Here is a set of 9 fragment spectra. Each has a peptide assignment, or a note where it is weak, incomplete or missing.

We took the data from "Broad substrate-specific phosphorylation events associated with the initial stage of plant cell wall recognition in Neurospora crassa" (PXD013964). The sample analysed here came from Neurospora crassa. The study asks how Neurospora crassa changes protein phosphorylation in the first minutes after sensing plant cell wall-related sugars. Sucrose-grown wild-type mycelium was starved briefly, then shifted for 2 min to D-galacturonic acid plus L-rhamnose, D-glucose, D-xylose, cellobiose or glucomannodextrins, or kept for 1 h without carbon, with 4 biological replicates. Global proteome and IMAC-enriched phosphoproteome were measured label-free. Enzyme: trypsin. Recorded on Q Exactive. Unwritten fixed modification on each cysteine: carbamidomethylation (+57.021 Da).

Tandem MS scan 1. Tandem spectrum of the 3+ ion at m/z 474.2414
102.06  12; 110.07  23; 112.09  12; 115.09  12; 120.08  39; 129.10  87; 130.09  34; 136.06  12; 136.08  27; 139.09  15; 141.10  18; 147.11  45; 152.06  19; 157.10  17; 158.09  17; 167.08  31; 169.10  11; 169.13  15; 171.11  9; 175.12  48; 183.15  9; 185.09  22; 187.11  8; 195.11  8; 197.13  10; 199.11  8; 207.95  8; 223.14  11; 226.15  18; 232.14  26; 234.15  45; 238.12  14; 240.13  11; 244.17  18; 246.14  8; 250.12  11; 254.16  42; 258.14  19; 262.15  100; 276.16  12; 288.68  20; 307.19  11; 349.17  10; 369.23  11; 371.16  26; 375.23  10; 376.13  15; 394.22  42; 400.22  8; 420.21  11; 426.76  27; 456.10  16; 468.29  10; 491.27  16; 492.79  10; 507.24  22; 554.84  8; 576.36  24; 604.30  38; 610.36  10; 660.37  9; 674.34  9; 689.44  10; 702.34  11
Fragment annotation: 147.11 is y1, 276.16 is y2, 375.23 is y3, 660.37 is y6, 492.79 is y9^2, 169.10 is b2, 129.10 is y1-H2O, 130.09 is y1-NH3, 258.14 is y2-H2O, 238.12 is b3-H3PO4, 141.10 is a2, 102.06 is imm. E
Call: APS(ph)TPKVDAVVEK [weak]; else APST(ph)PKVDAVVEK [weak]
Localization is not certain.
Protein match: Mitochondrial phosphate carrier protein (NCU05390, Q1K8S4)
Organism: Neurospora crassa

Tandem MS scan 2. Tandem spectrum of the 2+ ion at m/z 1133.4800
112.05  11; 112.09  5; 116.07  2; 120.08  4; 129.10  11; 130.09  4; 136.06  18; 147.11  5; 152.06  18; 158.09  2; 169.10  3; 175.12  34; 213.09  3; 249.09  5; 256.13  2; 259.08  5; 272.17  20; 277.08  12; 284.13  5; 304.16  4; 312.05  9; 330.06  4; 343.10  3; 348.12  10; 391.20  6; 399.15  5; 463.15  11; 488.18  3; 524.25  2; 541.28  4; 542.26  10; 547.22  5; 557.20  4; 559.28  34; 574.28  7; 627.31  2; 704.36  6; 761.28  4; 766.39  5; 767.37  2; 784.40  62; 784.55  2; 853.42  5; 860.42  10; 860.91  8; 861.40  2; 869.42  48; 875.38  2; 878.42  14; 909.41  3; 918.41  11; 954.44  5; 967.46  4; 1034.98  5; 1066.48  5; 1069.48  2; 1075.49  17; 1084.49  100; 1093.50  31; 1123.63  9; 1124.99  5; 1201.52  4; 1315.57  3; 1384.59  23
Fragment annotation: 175.12 is y1, 304.16 is y2, 391.20 is y3, 559.28 is y5, 784.40 is y7, 918.41 is y17^2, 488.18 is b5, 761.28 is b8, 1201.52 is b12, 1315.57 is b13, 158.09 is y1-NH3, 541.28 is y5-H2O, 542.26 is y5-NH3, 766.39 is y7-H2O, 767.37 is y7-NH3, 853.42 is y8-H3PO4, 967.46 is y9-H3PO4, 704.36 is y13-H3PO4^2, 869.42 is y17-H3PO4^2, 909.41 is y17-H2O^2, 557.20 is b6-H2O, 1384.59 is b14-H3PO4, 1084.49 is prec-H3PO4^2, 169.10 is PA internal, 256.13 is PAS internal, 112.09 is imm. R-NH3, 120.08 is imm. F
Call: (pyro)-QGFDGSGEVQGRNS(ph)PQPASER [very strong]
Mass error: +0.3 ppm
Protein match: S-adenosylmethionine-dependent methyltransferase-like protein (NCU00486, Q7RWU1)
Organism: Neurospora crassa

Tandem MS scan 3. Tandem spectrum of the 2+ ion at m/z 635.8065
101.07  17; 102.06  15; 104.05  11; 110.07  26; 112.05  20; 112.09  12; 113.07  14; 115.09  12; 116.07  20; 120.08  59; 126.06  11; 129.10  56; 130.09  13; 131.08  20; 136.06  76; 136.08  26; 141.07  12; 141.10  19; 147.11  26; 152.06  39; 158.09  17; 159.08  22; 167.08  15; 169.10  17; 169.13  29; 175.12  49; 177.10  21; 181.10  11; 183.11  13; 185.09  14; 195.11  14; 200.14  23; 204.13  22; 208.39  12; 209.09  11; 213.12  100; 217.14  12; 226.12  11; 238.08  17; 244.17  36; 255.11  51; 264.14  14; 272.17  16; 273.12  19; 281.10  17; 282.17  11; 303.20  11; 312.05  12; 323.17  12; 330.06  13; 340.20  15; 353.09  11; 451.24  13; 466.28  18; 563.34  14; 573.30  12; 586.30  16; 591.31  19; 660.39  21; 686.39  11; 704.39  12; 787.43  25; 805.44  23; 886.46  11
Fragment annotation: 147.11 is y1, 204.13 is y2, 303.20 is y3, 591.31 is y6, 704.39 is y7, 805.44 is y8, 353.09 is b3, 129.10 is y1-H2O, 130.09 is y1-NH3, 573.30 is y6-H2O, 686.39 is y7-H2O, 787.43 is y8-H2O, 141.07 is b2-H3PO4, 255.11 is b3-H3PO4
Call: S(ph)ANITISNSVGK [moderate]; else SANIT(ph)ISNSVGK [very weak]
Localization is not certain.
Protein match: non-chaperonin molecular chaperone ATPase (hsp70-2, Q7RW06)
Organism: Neurospora crassa

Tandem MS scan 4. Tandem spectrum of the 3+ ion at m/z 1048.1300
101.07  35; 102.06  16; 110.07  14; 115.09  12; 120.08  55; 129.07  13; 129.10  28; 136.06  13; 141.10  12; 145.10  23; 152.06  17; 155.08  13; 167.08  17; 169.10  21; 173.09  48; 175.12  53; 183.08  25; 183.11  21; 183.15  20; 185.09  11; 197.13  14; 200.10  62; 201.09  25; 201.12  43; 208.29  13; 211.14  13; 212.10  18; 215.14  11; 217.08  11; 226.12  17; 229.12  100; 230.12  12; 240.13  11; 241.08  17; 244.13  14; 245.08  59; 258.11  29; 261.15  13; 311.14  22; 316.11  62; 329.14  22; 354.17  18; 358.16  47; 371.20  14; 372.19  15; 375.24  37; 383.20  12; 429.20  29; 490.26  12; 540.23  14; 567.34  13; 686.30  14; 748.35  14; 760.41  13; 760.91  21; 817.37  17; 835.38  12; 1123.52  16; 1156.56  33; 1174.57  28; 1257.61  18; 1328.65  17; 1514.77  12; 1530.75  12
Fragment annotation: 175.12 is y1, 375.24 is y3, 490.26 is y4, 748.35 is y6, 835.38 is y7, 1174.57 is y10, 229.12 is b2, 358.16 is b3, 429.20 is b4, 686.30 is b6, 817.37 is y7-H2O, 1156.56 is y10-H2O, 1257.61 is y11-H3PO4, 1328.65 is y12-H3PO4, 1123.52 is y21-H3PO4^2, 540.23 is b5-NH3, 201.12 is a2, 311.14 is EAQ-H2O internal, 316.11 is DEA internal, 329.14 is EAQ internal, 371.20 is QEL internal, 101.07 is imm. Q, 102.06 is imm. E
Call: LDEAQELADEAESLAMAT(ph)PNKSEEDLSR [moderate]; else LDEAQELADEAESLAMATPNKS(ph)EEDLSR [very weak]
Localization is not certain.
Protein match: Mitochondrial division protein 1 (mdv1, Q7S8R5)
Organism: Neurospora crassa

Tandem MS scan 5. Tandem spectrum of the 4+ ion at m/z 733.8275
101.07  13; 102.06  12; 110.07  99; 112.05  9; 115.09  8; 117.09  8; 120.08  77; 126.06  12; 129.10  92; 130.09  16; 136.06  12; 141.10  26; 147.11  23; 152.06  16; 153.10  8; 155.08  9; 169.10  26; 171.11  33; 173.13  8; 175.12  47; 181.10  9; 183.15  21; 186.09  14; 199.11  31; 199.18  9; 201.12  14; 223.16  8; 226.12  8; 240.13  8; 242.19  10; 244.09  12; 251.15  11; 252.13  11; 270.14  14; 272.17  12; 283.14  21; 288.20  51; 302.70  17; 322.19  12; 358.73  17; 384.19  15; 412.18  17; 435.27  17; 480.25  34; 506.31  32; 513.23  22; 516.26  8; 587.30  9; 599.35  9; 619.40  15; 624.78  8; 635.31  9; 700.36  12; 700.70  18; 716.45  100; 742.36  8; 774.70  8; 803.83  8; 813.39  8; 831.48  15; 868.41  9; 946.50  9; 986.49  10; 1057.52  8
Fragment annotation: 175.12 is y1, 322.19 is y2, 435.27 is y3, 506.31 is y4, 619.40 is y5, 716.45 is y6, 358.73 is y6^2, 831.48 is y7, 946.50 is y8, 199.11 is b2, 270.14 is b3, 384.19 is b4, 513.23 is b5, 1057.52 is y9-NH3, 868.41 is y15-H3PO4^2, 181.10 is b2-H2O, 252.13 is b3-H2O, 171.11 is a2, 141.10 is PA-CO internal, 169.10 is PA internal, 186.09 is AN internal, 244.09 is NE internal, 283.14 is PAN internal, 412.18 is PANE internal, 516.26 is PPPSH internal, 587.30 is PPPSHA internal, 101.07 is imm. Q, 102.06 is imm. E, 110.07 is imm. H, 120.08 is imm. F
Call: TPANEPPPSHAPEHNS(ph)DQDDPLALFR [moderate]; else TPANEPPPS(ph)HAPEHNSDQDDPLALFR [very weak]
Localization is not certain.
Protein match: Rad60/SUMO-like domain-containing protein (NCU07957, Q7S928)
Organism: Neurospora crassa

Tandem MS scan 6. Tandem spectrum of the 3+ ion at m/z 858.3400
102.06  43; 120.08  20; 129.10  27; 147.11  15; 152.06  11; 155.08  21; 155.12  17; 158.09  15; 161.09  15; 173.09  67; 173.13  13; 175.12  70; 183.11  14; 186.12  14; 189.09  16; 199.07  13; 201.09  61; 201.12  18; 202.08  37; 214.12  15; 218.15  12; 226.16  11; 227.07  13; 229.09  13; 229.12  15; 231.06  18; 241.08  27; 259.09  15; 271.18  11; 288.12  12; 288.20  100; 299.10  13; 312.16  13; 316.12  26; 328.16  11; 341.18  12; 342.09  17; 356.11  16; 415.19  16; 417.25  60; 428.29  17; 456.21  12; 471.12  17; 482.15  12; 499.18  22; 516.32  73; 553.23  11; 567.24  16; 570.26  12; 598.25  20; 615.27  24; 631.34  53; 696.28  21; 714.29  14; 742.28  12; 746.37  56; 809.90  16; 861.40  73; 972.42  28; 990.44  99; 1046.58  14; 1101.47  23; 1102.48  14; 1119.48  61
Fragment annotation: 175.12 is y1, 288.20 is y2, 417.25 is y3, 516.32 is y4, 631.34 is y5, 746.37 is y6, 861.40 is y7, 990.44 is y8, 1119.48 is y9, 201.09 is b2, 288.12 is b3, 615.27 is b6, 158.09 is y1-NH3, 271.18 is y2-NH3, 972.42 is y8-H2O, 1101.47 is y9-H2O, 499.18 is b5-NH3, 598.25 is b6-NH3, 173.09 is a2, 186.12 is NV-CO internal, 202.08 is SN internal, 214.12 is NV internal, 229.09 is NN internal, 229.12 is VE internal, 231.06 is DD internal, 241.08 is EE-H2O internal, 259.09 is EE internal, 316.12 is SNN internal, 328.16 is NNV internal, 415.19 is SNNV internal, 102.06 is imm. E
Call: AESNNVEEDDAS(ph)LEEDDDVELR [very strong]
Mass error: +0.3 ppm
Protein match: Ribosome biogenesis protein NOP53 (NCU05233, Q7S8H5)
Organism: Neurospora crassa

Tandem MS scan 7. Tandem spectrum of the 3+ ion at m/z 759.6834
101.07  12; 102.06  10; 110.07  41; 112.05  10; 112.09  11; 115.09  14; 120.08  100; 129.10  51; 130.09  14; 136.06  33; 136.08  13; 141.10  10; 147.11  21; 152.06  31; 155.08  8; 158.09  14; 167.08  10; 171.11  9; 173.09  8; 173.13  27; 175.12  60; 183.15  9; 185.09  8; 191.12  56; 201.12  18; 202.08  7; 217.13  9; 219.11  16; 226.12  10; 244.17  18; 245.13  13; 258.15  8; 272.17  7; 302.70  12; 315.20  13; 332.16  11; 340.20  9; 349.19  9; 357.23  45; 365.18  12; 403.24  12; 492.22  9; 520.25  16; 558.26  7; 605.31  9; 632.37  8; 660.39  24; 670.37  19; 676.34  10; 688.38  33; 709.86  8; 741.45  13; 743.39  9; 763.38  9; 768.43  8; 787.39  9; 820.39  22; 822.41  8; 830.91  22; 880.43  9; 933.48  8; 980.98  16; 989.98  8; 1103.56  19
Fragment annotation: 175.12 is y1, 632.37 is y6, 1103.56 is y10, 219.11 is b2, 158.09 is y1-NH3, 357.23 is y3-H2O, 787.39 is y15-H3PO4^2, 830.91 is y16-H3PO4^2, 880.43 is y17-H3PO4^2, 980.98 is y20-H3PO4^2, 191.12 is a2, 202.08 is GGS internal, 258.15 is SVA internal, 102.06 is imm. E, 112.09 is imm. R-NH3, 120.08 is imm. F
Call: AFGGSVSSGSRT(ph)PENMSVASLR [weak]; else AFGGSVSS(ph)GSRTPENMSVASLR [very weak]; else AFGGSVSSGS(ph)RTPENMSVASLR [very weak]
Localization is not certain.
Protein match: Dim2-associated protein 1 (dap-1, V5IMT0)
Organism: Neurospora crassa

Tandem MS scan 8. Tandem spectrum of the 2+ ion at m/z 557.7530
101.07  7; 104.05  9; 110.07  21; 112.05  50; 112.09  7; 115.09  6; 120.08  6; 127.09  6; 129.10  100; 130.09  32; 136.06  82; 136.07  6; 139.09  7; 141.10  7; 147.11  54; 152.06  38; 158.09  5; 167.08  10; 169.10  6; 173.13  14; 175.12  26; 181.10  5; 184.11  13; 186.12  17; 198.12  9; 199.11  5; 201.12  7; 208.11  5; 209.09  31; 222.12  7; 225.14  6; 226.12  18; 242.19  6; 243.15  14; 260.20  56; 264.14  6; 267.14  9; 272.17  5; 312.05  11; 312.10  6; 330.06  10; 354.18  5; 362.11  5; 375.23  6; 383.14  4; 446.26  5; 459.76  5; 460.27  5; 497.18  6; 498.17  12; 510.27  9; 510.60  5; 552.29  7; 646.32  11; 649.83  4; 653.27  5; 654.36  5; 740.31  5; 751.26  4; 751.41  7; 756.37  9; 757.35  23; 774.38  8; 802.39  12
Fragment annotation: 147.11 is y1, 260.20 is y2, 375.23 is y3, 446.26 is y4, 243.15 is b2, 129.10 is y1-H2O, 130.09 is y1-NH3, 242.19 is y2-H2O, 646.32 is y6-H3PO4, 774.38 is y7-H3PO4, 225.14 is b2-H2O, 226.12 is b2-NH3, 354.18 is b3-NH3, 101.07 is imm. Q, 104.05 is imm. M
Call: NKQS(ph)MADLK [very strong]
Mass error: +2.2 ppm
Protein match: Guanine nucleotide-binding protein subunit gamma (gng-1, Q7RWT0)
Organism: Neurospora crassa

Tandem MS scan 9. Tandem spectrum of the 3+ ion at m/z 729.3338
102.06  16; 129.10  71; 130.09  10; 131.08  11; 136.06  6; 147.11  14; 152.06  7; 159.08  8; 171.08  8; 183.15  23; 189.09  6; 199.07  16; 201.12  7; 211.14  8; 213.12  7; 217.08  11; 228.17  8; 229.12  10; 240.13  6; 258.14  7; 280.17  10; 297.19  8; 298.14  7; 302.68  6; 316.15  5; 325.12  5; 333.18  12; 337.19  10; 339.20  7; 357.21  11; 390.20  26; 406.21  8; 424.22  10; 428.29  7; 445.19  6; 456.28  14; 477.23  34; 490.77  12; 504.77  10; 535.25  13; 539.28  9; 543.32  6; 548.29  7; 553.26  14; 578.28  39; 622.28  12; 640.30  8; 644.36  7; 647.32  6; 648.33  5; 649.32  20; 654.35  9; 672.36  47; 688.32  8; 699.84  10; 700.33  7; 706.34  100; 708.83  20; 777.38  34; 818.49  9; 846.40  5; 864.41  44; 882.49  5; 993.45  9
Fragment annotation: 147.11 is y1, 333.18 is y3, 390.20 is y4, 477.23 is y5, 578.28 is y6, 649.32 is y7, 706.34 is y8, 777.38 is y9, 864.41 is y10, 993.45 is y11, 228.17 is b2, 357.21 is b3, 456.28 is b4, 543.32 is b5, 672.36 is b6, 882.49 is b8, 129.10 is y1-H2O, 130.09 is y1-NH3, 258.14 is y2-H2O, 316.15 is y3-NH3, 688.32 is y8-H2O, 846.40 is y10-H2O, 708.83 is y16-H3PO4^2, 211.14 is b2-NH3, 339.20 is b3-H2O, 654.35 is b6-H2O, 504.77 is b10-H3PO4^2, 548.29 is b11-H3PO4^2, 428.29 is a4, 644.36 is a6, 131.08 is SA-CO internal, 159.08 is SA internal, 171.08 is TS-H2O internal, 189.09 is TS internal, 199.07 is SE-H2O internal, 201.12 is VE-CO internal, 217.08 is SE internal, 229.12 is VE internal, 445.19 is EVSE internal, 102.06 is imm. E
Call: KVEVSEPLS(ph)GSESAGATSGGEK [strong]; else KVEVSEPLSGS(ph)ESAGATSGGEK [very weak]
Localization is not certain.
Mass error: +0.4 ppm
Protein match: Signal sequence receptor alpha chain (NCU01146, Q1K756)
Organism: Neurospora crassa